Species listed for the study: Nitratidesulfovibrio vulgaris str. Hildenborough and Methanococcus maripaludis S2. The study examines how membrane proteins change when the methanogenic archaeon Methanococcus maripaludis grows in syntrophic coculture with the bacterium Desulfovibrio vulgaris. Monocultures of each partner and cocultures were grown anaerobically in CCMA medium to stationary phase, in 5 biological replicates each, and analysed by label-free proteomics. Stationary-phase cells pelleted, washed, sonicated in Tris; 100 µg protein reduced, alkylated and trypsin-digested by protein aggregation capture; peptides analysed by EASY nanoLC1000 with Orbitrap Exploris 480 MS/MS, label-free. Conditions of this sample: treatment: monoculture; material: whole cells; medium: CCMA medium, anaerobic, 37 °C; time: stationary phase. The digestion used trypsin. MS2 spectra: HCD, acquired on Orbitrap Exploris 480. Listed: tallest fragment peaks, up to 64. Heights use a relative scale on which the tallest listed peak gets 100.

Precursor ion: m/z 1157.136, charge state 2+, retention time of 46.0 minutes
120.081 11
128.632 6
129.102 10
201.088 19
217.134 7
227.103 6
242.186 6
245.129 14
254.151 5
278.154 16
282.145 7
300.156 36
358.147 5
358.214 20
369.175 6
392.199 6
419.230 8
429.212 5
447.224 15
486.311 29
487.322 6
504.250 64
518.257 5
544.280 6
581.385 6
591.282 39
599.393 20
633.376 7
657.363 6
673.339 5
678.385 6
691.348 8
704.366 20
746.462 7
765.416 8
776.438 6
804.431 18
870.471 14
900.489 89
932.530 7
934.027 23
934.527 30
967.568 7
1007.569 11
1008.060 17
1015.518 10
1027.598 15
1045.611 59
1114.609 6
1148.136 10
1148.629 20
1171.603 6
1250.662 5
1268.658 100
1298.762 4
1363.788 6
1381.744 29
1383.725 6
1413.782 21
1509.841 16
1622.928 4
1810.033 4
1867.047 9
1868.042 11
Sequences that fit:
#1 EAVFPFLKLPGVDPVLSPEMK (99%)
Modified residues: none; Chemical formula: C110H173N23O29S; Explained intensity: 88%; Backbone bonds with an ion: 15 of 20; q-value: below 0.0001; Protein's organism: Methanococcus maripaludis; Observed mass: 2312.257 Da; Residues the ladder does not order: E1-A2, G11-V12, P14-V15, P18-E19, M20-K21
What each peak is:
immonium F	120.081
y1-18	129.102
b2	201.088
internal-FP-28	217.134
internal-PE	227.103
internal-LK	242.186
internal-FP	245.129
internal-PGV	254.151
y2	278.154
b3-18	282.145
b3	300.156
internal-PEM	358.147
internal-PFL	358.214
internal-PGVD	369.175
internal-FPF	392.199
a4	419.230
b4-18	429.212
b4	447.224
internal-PFLK	486.311
y4	504.250
b5	544.280
y5	591.282
internal-PFLKL	599.393
b6-18	673.339
b6	691.348
y6	704.366
a7	776.438
b7	804.431
y8	900.489
b8	932.530
y17^2+	934.027
y17^2+ isotope	934.527
y18^2+	1007.569
y9	1015.518
b9-18	1027.598
b9	1045.611
parent-18^2+	1148.136
parent-17^2+	1148.629
y11	1171.603
y12	1268.658
b12	1298.762
y13	1381.744
b13	1413.782
y14	1509.841
y15	1622.928
b17	1810.033
y17	1867.047
y17 isotope	1868.042